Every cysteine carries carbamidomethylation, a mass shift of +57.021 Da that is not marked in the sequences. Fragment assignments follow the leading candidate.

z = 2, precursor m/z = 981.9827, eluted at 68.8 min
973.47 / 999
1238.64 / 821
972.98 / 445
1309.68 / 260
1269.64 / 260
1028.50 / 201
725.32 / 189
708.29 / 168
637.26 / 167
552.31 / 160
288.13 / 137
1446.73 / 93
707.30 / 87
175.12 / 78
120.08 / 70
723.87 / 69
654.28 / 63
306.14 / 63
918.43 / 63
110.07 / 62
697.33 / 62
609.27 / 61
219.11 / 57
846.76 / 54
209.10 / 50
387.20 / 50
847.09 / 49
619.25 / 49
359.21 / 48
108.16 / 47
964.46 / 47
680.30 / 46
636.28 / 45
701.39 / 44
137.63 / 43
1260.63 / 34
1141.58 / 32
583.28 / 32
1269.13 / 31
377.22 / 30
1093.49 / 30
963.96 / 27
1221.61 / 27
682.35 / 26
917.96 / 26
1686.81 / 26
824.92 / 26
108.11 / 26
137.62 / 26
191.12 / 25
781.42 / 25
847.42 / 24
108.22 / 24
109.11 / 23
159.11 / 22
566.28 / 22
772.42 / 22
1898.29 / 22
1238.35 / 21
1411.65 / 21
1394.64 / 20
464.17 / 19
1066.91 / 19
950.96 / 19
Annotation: 175.12 (y1) | 552.31 (y4) | 1028.50 (y8) | 1141.58 (y9) | 1238.64 (y10) | 1309.68 (y11) | 1446.73 (y12) | 723.87 (y12^2+) | 824.92 (y14^2+) | 917.96 (y16^2+) | 654.28 (b6) | 725.32 (b7) | 1411.65 (b13) | 1221.61 (y10-NH3) | 636.28 (b6-H2O) | 637.26 (b6-NH3) | 707.30 (b7-H2O) | 708.29 (b7-NH3) | 918.43 (b9-NH3) | 1394.64 (b13-NH3) | 697.33 (b13-H2O^2+) | 972.98 (prec-H2O^2+) | 973.47 (prec-NH3^2+) | 209.10 (int. HA) | 110.07 (immonium H)
Best hit: QGETTHAPLPTYDTYLR
Reliability: confident, 99%
Could also be: none found
Theoretical neutral mass: 1961.9483 Da
Backbone bonds with an ion: 9 of 16
Source protein: Phosphatidic acid phosphatase type 2/haloperoxidase domain-containing protein (AXG93_909s1160, A0A176VHM0)
Protein positions: 304-320
Species: Marchantia polymorpha
Order not fixed by the main ion series: G2-E3, P10-D13, T14-L16

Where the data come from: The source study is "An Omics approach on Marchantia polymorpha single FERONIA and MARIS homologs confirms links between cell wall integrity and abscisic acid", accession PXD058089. The analysed material came from Marchantia polymorpha. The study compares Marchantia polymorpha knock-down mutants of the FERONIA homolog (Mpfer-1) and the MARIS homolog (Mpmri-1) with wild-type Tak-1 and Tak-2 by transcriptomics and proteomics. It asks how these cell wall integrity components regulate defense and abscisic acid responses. Conditions of this sample: run type: fraction series; material: thallus with rhizoids; pooled conditions: Tak-1, Tak-2, Mpfer-1, Mpmri-1; extract: strong cation exchange fractionation; fraction: SCX fraction 7. Digestion of the proteins employed trypsin. Measured on Q Exactive Plus (HCD).